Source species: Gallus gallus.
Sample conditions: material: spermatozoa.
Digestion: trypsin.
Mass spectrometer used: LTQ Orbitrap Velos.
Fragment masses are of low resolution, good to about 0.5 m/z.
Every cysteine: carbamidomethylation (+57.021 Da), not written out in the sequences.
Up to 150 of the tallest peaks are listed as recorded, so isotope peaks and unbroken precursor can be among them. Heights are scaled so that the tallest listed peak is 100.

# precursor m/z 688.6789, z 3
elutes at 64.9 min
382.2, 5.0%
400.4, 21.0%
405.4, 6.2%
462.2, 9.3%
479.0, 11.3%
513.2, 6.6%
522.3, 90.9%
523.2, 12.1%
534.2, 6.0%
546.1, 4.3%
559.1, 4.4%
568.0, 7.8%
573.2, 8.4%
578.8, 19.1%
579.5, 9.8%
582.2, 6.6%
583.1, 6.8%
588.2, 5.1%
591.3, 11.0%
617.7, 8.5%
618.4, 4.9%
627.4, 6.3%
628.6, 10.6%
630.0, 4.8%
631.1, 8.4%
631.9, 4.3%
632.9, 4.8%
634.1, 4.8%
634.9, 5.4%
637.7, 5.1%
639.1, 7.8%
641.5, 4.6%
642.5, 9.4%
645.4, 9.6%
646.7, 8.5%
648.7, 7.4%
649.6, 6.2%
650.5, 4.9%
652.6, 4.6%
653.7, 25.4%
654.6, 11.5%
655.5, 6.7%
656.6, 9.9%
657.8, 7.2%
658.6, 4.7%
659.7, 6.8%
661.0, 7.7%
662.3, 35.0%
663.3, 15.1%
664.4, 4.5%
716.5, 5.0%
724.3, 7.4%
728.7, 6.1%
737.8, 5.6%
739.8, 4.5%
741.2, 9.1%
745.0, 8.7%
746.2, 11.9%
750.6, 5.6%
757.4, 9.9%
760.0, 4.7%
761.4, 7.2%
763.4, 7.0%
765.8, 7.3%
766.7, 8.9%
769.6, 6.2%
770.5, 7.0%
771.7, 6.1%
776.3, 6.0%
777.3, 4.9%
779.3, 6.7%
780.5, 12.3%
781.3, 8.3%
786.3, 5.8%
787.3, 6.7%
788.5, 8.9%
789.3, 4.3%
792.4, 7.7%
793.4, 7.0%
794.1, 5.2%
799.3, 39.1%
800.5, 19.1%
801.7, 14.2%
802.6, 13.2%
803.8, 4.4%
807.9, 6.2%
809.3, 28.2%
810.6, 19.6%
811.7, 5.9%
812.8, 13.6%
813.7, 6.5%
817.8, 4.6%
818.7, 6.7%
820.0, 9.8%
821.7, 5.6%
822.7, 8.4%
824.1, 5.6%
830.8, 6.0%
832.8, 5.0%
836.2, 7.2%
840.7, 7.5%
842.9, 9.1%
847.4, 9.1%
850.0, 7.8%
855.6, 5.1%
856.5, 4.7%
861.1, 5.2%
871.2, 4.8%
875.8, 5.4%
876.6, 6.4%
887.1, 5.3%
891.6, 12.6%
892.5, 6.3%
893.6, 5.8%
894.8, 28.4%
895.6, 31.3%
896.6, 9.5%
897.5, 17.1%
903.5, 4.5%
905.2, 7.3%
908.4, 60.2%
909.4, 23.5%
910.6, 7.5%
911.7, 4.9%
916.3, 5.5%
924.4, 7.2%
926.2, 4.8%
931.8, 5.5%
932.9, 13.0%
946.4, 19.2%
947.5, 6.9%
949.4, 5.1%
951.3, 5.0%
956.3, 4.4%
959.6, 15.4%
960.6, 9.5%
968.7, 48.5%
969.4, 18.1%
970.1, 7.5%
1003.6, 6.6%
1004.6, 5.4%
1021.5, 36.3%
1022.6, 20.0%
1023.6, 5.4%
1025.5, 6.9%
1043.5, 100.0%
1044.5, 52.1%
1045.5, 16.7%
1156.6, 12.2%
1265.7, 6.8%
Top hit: KFFQEEVLPFHAEWEK (confidence 0.99)
PTMs: none
Elemental formula: C100H138N22O26
Precursor mass error: -0.2 ppm
Intensity explained: 41%
Cleavages seen: 10 of 15
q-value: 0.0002
Measured neutral mass: 2063.015 Da
Order taken from the database: F2-Q4, W14-K16
Fragment annotation:
462.2,y3
522.3,y8++
578.8,y9++
591.3,y4
628.6,y10++
662.3,y5
757.4,y12++
799.3,y6
800.5,y6 isotope
809.3,b6
894.8,y14++ or b14++
908.4,b7
909.4,b7 isotope
946.4,y7
947.5,y7 isotope
959.6,b15++ or y15-H2O++
968.7,y15++
1021.5,b8
1022.6,b8 isotope
1043.5,y8
1044.5,y8 isotope
1156.6,y9
1265.7,b10